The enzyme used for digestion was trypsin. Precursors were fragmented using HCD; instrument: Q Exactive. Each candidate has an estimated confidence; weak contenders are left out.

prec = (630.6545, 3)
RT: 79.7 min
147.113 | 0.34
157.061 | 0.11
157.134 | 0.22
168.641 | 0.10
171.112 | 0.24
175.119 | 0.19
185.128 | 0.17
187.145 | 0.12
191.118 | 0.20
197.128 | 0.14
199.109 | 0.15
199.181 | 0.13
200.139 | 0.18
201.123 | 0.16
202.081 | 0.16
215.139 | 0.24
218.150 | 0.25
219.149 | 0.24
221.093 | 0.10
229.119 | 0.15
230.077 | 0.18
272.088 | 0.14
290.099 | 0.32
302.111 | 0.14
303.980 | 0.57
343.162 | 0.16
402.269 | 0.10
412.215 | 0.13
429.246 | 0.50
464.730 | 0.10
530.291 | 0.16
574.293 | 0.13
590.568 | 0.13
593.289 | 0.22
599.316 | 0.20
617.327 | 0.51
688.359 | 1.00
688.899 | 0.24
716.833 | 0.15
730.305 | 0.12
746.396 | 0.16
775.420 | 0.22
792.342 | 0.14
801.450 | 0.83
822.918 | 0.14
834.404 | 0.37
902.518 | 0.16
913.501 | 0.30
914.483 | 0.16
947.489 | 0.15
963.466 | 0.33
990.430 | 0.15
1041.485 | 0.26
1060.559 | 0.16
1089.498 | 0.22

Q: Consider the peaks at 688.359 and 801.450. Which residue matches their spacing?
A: The observed gap, 113.091, agrees with the residue mass of leucine or isoleucine (L/I), 113.084.

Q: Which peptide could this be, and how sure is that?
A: SSDLTSDLGNVLASTPNAK
Est. probability: 0.99

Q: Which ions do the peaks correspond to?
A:
ion	m/z
y1	147.113
b2-H2O	157.061
internal-LA-CO	157.134
internal-LG	171.112
internal-LA	185.128
internal-LT-CO	187.145
internal-LT-H2O	197.128
internal-TP	199.109
y2-H2O	200.139
y2-NH3	201.123
internal-LT	215.139
y2	218.150
internal-DL	229.119
b3-H2O	272.088
b3	290.099
y4-NH3	412.215
y4	429.246
y5	530.291
y6-H2O	599.316
y6	617.327
y7	688.359
y8	801.450
b10	990.430
b11	1089.498

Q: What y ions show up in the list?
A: y1, y2, y4, y5, y6, y7 and y8.

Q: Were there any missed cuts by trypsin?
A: None present.

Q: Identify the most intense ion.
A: Identity of m/z 688.359: y7 - the last 7 residues (ASTPNAK), charge 1+.